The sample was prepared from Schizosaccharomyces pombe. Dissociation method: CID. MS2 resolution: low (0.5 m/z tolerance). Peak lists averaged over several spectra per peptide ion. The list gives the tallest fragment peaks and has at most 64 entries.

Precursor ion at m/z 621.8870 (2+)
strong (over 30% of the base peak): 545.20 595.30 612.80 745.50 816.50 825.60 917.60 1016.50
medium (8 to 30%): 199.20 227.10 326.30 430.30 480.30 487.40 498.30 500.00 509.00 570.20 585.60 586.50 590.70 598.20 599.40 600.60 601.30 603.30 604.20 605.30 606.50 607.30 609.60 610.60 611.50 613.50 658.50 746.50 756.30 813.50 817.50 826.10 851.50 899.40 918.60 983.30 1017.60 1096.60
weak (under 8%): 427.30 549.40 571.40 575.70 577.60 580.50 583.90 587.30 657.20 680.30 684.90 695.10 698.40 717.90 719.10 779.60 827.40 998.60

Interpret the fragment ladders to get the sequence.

Charge 2+ and m/z 621.8870 put the neutral mass of the precursor at 1241.759 Da.

The y ions, taken from the C-terminus, build up from water plus a proton (19.018):
y ion 430.30: +411.28 = a gap, not read here
y ion 545.20: +114.90 = D
y ion 658.50: +113.30 = L/I
y ion 745.50: +87.00 = S
y ion 816.50: +71.00 = A
y ion 917.60: +101.10 = T
y ion 1016.50: +98.90 = V
Intact peptide (MH+) less the final y ion: 226.27 = maybe E + P, or L/I + L/I; order not shown

Stepping through the b ions from the N-terminus, beginning from a proton (1.007):
b2 227.10: +226.09 = maybe E + P, or L/I + L/I; order not shown
b3 326.30: +99.20 = V
b4 427.30: +101.00 = T
b5 498.30: +71.00 = A
b7 698.40: +200.10 = maybe A + E, or C + P, or L/I + S, or T + V; order not shown
b8 813.50: +115.10 = D
b ion 1096.60: +283.10 = maybe P + W; order not shown
Taking water and the last b ion from MH+ leaves 128.16 = K/Q

Putting the steps together: [226.09 Da]VTASLD[283.10 Da](K/Q). This is not a full sequence. Leu and Ile weigh the same, so both are written L.

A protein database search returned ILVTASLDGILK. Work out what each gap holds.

226.09: IL, 226.168 by calculation
283.10: GIL, 283.190 by calculation
Total: 1241.759 Da calculated, 1241.759 Da from the precursor.

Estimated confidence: secure
Labelled peaks:
199.20,a2
227.10,b2
326.30,b3
427.30,b4
430.30,y4
480.30,b5-H2O
498.30,b5
509.00,y10 2+
545.20,y5
612.80,prec-H2O 2+
658.50,y6
680.30,b7-H2O
698.40,b7
745.50,y7
746.50,y7 isotope
813.50,b8
816.50,y8
817.50,y8 isotope
917.60,y9
918.60,y9 isotope
998.60,y10-H2O
1016.50,y10
1017.60,y10 isotope
1096.60,b11